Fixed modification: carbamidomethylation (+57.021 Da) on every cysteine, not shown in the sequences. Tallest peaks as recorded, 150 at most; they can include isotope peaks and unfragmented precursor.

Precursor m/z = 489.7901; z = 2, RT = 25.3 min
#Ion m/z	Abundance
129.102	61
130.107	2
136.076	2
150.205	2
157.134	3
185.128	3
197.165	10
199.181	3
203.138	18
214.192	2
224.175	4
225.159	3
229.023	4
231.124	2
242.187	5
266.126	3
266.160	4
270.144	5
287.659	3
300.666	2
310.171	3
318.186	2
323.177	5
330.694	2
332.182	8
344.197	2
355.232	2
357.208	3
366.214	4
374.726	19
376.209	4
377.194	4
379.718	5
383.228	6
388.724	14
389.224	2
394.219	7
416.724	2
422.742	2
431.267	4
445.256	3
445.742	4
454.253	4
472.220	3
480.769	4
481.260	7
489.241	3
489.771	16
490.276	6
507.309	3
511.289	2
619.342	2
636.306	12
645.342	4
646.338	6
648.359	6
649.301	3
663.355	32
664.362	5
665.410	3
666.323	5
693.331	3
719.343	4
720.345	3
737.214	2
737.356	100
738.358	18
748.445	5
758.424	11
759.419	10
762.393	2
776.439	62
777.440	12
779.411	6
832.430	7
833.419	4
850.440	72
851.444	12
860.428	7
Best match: KHQPTAIIA
Posterior probability: 99%
Modifications: none; Intensity explained: 31%; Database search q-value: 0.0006; Protein's organism: Homo sapiens; Stretches of unproven order: K1-H2, P4-A6, I8-A9
Peak assignments: 776.439 b7, 663.355 b6, 203.138 y2, 388.724 b7++, 777.440 b7 isotope, 758.424 b7-H2O, 332.182 b6++, 394.219 b3, 383.228 PTAI internal, 323.177 b6-H2O++, 270.144 PTA internal, 664.362 b6 isotope, 379.718 b7-H2O++, 748.445 a7, 376.209 b3-H2O, 645.342 b6-H2O, 377.194 b3-NH3, 266.160 b2, 185.128 y2-H2O, 287.659 b5-H2O++, 389.224 b7++ isotope

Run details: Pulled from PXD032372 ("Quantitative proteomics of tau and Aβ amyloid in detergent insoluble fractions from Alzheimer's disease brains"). The origin of the sample is Homo sapiens. Experimental condition: material: frontal cortex; clinical group: Alzheimer's disease. The protease used was Lys-N. The fragmentation method was HCD, and the measurements were made on Orbitrap Eclipse.